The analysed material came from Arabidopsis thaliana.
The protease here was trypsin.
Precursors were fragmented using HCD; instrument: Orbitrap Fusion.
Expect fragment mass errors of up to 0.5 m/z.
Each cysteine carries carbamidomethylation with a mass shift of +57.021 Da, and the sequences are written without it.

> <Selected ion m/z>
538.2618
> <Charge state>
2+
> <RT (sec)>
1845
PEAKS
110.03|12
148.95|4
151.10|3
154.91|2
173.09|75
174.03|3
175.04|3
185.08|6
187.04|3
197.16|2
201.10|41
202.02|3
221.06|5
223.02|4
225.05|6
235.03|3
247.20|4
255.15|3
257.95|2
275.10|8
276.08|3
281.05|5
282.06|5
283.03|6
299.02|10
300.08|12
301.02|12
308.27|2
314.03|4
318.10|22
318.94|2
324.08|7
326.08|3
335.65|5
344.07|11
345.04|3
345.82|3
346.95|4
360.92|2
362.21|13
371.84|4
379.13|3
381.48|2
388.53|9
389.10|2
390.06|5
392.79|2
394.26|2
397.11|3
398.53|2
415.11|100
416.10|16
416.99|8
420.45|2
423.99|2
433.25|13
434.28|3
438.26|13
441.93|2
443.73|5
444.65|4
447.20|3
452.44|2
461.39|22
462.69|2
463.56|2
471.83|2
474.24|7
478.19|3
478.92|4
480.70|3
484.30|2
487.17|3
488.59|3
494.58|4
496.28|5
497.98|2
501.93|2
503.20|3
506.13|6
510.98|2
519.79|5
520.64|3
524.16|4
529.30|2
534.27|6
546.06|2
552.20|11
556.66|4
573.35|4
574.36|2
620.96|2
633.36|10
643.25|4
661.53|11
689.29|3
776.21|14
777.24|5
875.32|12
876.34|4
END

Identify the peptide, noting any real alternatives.
1. SLVSHHPPSD, 99%

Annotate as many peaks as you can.
221.06 -> y2 | 318.10 -> y3 | 415.11 -> y4 | 552.20 -> y5 | 689.29 -> y6 | 776.21 -> y7 | 388.53 -> y7^2 | 875.32 -> y8 | 438.26 -> y8^2 | 201.10 -> b2 | 524.16 -> b5 | 397.11 -> y4-H2O | 282.06 -> b3-H2O | 643.25 -> b6-H2O | 173.09 -> a2 | 300.08 -> b3 or y3-H2O | 110.03 -> imm(H) | 416.10 -> y4 13C | 777.24 -> y7 13C | 876.34 -> y8 13C